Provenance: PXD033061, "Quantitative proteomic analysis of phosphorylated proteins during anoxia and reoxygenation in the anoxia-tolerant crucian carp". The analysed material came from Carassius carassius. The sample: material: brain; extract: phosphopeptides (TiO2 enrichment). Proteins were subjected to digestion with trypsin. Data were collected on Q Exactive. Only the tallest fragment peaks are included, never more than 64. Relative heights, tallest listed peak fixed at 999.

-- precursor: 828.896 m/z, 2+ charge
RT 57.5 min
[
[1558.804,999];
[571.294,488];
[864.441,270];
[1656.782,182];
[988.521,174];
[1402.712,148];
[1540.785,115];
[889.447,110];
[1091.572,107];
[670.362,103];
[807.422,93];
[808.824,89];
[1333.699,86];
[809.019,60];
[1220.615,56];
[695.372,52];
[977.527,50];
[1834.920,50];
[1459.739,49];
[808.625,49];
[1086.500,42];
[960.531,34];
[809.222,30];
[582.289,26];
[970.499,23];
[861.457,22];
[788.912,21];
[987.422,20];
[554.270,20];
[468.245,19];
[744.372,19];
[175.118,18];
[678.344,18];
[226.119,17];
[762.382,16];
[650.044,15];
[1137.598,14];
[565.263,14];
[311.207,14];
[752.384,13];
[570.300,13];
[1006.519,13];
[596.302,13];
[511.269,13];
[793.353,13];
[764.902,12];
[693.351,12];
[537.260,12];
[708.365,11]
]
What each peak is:
* 175.12 = y1 +R
* 571.29 = y6
* 670.36 = y7 +V
* 807.42 = y8 +H
* 864.44 = y9 +G
* 977.53 = y10 +I
* 1091.57 = y11 +N
* 1220.62 = y12 +E
* 1333.70 = y13 +L
* 793.35 = b7
* 987.42 = b9 +GH
* 1086.50 = b10 +V
* 554.27 = y6-NH3
* 1402.71 = y14-H3PO4
* 1459.74 = y15-H3PO4
* 226.12 = b3-H3PO4
* 468.25 = b5-H3PO4
* 582.29 = b6-H3PO4
* 695.37 = b7-H3PO4
* 752.38 = b8-H3PO4
* 889.45 = b9-H3PO4
* 988.52 = b10-H3PO4
* 1656.78 = parent
Interpretation: VGS(ph)LENIGHVPGGGQR, firm, 99%
Calculated monoisotopic mass: 1655.7781 Da | Share of listed intensity explained: 56% | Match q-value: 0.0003 | Observed mass: 1655.777 Da